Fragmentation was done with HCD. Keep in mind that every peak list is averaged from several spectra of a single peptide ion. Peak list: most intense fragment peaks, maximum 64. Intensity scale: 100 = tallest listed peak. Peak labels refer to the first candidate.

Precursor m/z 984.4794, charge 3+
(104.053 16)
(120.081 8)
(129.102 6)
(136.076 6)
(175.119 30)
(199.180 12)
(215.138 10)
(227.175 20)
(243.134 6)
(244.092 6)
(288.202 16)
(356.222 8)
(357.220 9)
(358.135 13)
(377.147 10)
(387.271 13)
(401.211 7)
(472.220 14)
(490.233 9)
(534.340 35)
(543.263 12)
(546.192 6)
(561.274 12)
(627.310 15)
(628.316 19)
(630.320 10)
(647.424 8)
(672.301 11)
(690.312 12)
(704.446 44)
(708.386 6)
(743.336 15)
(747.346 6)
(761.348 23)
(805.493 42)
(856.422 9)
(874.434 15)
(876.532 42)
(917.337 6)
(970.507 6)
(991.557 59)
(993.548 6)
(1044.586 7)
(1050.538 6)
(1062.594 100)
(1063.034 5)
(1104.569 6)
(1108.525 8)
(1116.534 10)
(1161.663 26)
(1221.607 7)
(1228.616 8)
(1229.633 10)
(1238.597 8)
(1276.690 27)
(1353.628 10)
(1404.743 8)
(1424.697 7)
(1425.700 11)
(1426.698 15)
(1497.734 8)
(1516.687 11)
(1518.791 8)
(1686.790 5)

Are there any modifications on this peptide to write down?
No, none.

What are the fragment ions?
mz,ion
175.119,y1 +R
288.202,y2 +I
387.271,y3 +V
534.340,y4 +F
647.424,y5 +I
704.446,y6 +G
805.493,y7 +T
876.532,y8 +A
991.557,y9 +D
1062.594,y10 +A
1161.663,y11 +V
1276.690,y12 +D
1404.743,y13 +Q
1518.791,y14 +N
377.147,b4
490.233,b5 +L
561.274,b6 +A
690.312,b7 +E
761.348,b8 +A
874.434,b9 +L
1116.534,b12 +GNA
1044.586,y10-H2O
472.220,b5-H2O
543.263,b6-H2O
672.301,b7-H2O
743.336,b8-H2O
856.422,b9-H2O
215.138,internal-TL
244.092,internal-QD
358.135,internal-NQD
104.053,Imm-M
120.081,Imm-F

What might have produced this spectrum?
1. SGMTLAEALGNAEGMNQDVADATGIFVIR (prob. 99%)

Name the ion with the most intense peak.
The ion observed at m/z 1062.594 is y10. It represents the last 10 residues (ADATGIFVIR), charge 1+.